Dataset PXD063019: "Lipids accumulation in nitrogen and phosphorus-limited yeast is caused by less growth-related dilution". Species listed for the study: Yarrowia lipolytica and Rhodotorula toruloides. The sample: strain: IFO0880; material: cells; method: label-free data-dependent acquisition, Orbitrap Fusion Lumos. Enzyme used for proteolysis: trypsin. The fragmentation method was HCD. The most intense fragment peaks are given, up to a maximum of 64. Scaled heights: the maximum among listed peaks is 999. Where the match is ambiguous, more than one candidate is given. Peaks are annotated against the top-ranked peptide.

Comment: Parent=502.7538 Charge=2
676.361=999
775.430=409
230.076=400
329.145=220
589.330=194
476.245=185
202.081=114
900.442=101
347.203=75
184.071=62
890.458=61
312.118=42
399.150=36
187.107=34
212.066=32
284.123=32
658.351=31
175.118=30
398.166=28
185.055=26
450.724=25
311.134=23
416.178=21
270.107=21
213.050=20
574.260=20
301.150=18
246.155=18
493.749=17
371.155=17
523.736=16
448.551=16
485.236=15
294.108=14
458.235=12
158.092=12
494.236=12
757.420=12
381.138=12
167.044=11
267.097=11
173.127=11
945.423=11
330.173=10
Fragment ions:
175.118	y1+
246.155	y2+
347.203	y3+
476.245	y4+
589.330	y5+
676.361	y6+
775.430	y7+
890.458	y8+
230.076	b2+
329.145	b3+
416.178	b4+
158.092	y1-NH3+
330.173	y3-NH3+
458.235	y4-H2O+
658.351	y6-H2O+
757.420	y7-H2O+
212.066	b2-H2O+
213.050	b2-NH3+
311.134	b3-H2O+
312.118	b3-NH3+
398.166	b4-H2O+
399.150	b4-NH3+
202.081	a2+
301.150	a3+
493.749	parent-H2O++
494.236	parent-NH3++
187.107	internal VS
Ranking:
#1 NDVSLETAR: 0.99
Mods: none
Calculated mass: 1003.4934 Da
Precursor mass error: -0.4 ppm
Share of listed intensity explained: 88%
Backbone bonds with an ion: 8 of 8
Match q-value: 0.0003